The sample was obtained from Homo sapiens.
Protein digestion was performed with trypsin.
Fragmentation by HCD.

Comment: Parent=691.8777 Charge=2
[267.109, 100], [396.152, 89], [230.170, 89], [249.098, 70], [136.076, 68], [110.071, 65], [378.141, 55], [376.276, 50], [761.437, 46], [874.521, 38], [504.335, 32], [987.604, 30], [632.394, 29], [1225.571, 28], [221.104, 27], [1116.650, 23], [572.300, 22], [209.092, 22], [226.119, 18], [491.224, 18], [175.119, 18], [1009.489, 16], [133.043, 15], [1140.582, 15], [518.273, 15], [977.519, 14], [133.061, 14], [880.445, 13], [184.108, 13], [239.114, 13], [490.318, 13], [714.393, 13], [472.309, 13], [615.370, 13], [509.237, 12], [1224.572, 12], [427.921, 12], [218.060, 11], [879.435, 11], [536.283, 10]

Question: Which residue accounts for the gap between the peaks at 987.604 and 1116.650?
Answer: Difference 129.046, in line with glutamate (E) (residue mass 129.043).

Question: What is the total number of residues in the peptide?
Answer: 9 amino acid residues.

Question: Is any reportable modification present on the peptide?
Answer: Yes, modified as follows: a TMT 6/10/11-plex tag on K9.

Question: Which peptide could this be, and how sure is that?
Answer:
- EHELLEQQK[TMT6plex] - 0.99

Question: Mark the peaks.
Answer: 376.276 y1+ +K[TMT6plex], 504.335 y2+ +Q, 632.394 y3+ +Q, 761.437 y4+ +E, 874.521 y5+ +L, 987.604 y6+ +L, 1116.650 y7+ +E, 267.109 b2+ +EH, 396.152 b3+ +E, 509.237 b4+ +L, 615.370 y3-NH3+, 249.098 b2-H2O+, 378.141 b3-H2O+, 491.224 b4-H2O+, 239.114 a2+, 110.071 Imm-H, 230.170 intact tag

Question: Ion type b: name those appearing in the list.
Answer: b2, b3 and b4.

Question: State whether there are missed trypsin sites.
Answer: There are none.

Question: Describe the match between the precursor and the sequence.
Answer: The deviation from the calculated m/z of 691.8775 is +0.3 ppm.